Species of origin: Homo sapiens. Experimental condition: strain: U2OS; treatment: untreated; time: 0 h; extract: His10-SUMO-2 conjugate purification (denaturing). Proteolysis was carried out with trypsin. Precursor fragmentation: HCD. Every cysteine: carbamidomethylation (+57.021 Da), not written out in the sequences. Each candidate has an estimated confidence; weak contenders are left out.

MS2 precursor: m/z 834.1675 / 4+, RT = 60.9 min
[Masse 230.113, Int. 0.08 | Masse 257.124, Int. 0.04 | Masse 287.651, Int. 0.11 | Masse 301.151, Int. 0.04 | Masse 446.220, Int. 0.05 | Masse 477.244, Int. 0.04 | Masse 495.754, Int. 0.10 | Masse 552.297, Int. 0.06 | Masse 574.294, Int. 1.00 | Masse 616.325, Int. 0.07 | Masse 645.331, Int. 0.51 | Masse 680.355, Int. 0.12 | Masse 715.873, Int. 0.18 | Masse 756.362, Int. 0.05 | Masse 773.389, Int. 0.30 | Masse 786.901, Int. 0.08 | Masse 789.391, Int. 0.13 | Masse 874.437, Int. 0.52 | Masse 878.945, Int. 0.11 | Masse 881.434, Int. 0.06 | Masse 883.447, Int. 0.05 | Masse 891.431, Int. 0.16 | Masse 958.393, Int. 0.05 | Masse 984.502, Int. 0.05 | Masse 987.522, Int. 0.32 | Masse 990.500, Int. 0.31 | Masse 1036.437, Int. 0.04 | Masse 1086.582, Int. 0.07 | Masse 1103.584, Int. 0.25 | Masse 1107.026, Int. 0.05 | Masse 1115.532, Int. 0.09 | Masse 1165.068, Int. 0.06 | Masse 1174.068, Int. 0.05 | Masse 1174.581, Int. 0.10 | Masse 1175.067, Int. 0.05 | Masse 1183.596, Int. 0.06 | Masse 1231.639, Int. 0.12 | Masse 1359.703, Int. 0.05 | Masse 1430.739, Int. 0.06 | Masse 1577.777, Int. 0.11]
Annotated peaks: 230.11 = internal-TQ; 257.12 = internal-QQ; 287.65 = y5(2+); 301.15 = internal-TQA; 446.22 = b8(2+); 477.24 = y4; 495.75 = b9(2+); 552.30 = b10(2+); 574.29 = y5; 616.33 = b11(2+); 645.33 = y6; 680.36 = b12(2+); 715.87 = b13(2+); 756.36 = y7-NH3; 773.39 = y7; 786.90 = y15(2+); 789.39 = b14(2+); 874.44 = y8; 878.95 = y17(2+); 881.43 = b16(2+); 891.43 = b8; 987.52 = y9; 990.50 = b9; 1086.58 = y10; 1103.58 = b10; 1107.03 = y21-H2O(2+); 1115.53 = b21-H2O(2+); 1165.07 = b22-H2O(2+); 1174.07 = b22(2+); 1231.64 = b11; 1359.70 = b12; 1430.74 = b13; 1577.78 = b14
Proposed sequence: LPNHDTNVVIQQAM(ox)PSPQSSSVITQAPSTNR
Posterior probability: 99%
Mods: oxidation on M14; Calculated monoisotopic mass: 3332.6419 Da; Precursor mass error: -0.3 ppm; Backbone bonds with an ion: 15 of 30; Protein's organism: Homo sapiens; Order not fixed by the main ion series: L1-V8, P15-S16, P17-S21, S28-R31